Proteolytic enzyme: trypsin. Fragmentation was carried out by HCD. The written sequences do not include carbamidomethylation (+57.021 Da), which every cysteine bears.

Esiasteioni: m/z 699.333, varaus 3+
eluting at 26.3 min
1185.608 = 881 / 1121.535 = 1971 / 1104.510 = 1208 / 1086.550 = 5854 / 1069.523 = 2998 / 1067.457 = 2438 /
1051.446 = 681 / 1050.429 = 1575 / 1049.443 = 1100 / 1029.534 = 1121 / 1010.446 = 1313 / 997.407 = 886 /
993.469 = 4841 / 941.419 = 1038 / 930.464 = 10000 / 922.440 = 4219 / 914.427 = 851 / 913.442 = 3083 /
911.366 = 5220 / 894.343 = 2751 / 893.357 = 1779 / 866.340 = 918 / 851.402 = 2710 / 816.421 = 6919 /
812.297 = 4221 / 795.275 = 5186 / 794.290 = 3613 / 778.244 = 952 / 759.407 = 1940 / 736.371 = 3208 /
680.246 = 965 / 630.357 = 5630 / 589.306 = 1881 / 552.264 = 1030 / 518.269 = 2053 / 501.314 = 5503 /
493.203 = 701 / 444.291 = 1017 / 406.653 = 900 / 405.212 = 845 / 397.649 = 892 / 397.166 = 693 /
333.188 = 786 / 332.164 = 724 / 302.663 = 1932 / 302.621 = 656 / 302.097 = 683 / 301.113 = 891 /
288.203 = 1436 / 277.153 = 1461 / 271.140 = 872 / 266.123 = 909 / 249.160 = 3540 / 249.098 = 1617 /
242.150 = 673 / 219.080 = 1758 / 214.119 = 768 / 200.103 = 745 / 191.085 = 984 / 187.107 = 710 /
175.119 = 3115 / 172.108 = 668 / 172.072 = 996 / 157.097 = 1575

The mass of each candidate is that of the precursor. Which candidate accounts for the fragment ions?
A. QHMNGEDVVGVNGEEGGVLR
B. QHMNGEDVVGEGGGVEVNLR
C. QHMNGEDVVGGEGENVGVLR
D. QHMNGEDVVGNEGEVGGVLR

QHMNGEDVVGVNGEEGGVLR (A). Matching b and y ions: 18 for A, 14 for B, 13 for C and 14 for D.

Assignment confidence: 99%
Peak labels:
157.097 → int(VG)
172.072 → int(NG)
175.119 → y1
214.119 → int(VN)
249.098 → b2-NH3
266.123 → b2
271.140 → int(GVN)
288.203 → y2
301.113 → int(NGE)
302.097 → int(GED)
397.166 → b3
397.649 → b7-H2O++
406.653 → b7++
444.291 → y4
493.203 → b4-H2O
501.314 → y5
630.357 → y6
680.246 → b6-NH3
759.407 → y7
794.290 → b7-H2O
795.275 → b7-NH3
812.297 → b7
816.421 → y8
893.357 → b8-H2O
894.343 → b8-NH3
911.366 → b8
913.442 → y9-NH3
930.464 → y9
1010.446 → b9
1029.534 → y10
1049.443 → b10-H2O
1050.429 → b10-NH3
1067.457 → b10
1069.523 → y11-NH3
1086.550 → y11
1185.608 → y12